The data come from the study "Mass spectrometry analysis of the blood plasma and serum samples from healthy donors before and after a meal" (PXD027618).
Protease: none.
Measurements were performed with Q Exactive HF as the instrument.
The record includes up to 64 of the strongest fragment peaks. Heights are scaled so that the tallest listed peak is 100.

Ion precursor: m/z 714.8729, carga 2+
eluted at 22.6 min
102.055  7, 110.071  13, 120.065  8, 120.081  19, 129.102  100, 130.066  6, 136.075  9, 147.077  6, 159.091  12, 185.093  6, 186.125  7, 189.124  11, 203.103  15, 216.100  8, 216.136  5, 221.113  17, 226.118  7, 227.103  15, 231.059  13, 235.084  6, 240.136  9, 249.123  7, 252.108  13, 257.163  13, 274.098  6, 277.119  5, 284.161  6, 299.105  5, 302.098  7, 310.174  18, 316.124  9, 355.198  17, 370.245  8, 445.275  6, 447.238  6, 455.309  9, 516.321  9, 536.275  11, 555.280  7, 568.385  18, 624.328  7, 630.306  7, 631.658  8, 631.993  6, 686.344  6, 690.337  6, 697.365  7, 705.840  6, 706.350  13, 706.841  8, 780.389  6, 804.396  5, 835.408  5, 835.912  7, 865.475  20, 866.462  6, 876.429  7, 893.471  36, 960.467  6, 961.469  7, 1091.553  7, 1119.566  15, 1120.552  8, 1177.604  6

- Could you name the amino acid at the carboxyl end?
  Y (tyrosine).

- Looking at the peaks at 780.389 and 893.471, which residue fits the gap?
  The gap amounts to 113.082; the matching residue is leucine or isoleucine (L/I) at residue mass 113.084.

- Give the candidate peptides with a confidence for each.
  1) NHFRPAGLPEKY (very high, 99%)

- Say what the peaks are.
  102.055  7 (E immonium), 110.071  13 (H immonium), 120.065  8 (?), 120.081  19 (F immonium), 129.102  100 (?), 130.066  6 (?), 136.075  9 (Y immonium), 147.077  6 (?), 159.091  12 (?), 185.093  6 (?), 186.125  7 (?), 189.124  11 (?), 203.103  15 (?), 216.100  8 (?), 216.136  5 (?), 221.113  17 (?), 226.118  7 (internal PAG), 227.103  15 (?), 231.059  13 (?), 235.084  6 (b2-NH3), 240.136  9 (?), 249.123  7 (?), 252.108  13 (b2), 257.163  13 (?), 274.098  6 (?), 277.119  5 (?), 284.161  6 (?), 299.105  5 (?), 302.098  7 (?), 310.174  18 (y2), 316.124  9 (?), 355.198  17 (internal PEK), 370.245  8 (?), 445.275  6 (?), 447.238  6 (b8²⁺), 455.309  9 (?), 516.321  9 (?), 536.275  11 (y4), 555.280  7 (b4), 568.385  18 (?), 624.328  7 (b11²⁺), 630.306  7 (?), 631.658  8 (?), 631.993  6 (?), 686.344  6 (?), 690.337  6 (?), 697.365  7 (?), 705.840  6 (?), 706.350  13 (parent-NH3²⁺), 706.841  8 (?), 780.389  6 (b7), 804.396  5 (?), 835.408  5 (?), 835.912  7 (?), 865.475  20 (a8), 866.462  6 (?), 876.429  7 (?), 893.471  36 (b8), 960.467  6 (?), 961.469  7 (?), 1091.553  7 (?), 1119.566  15 (b10), 1120.552  8 (?), 1177.604  6 (?)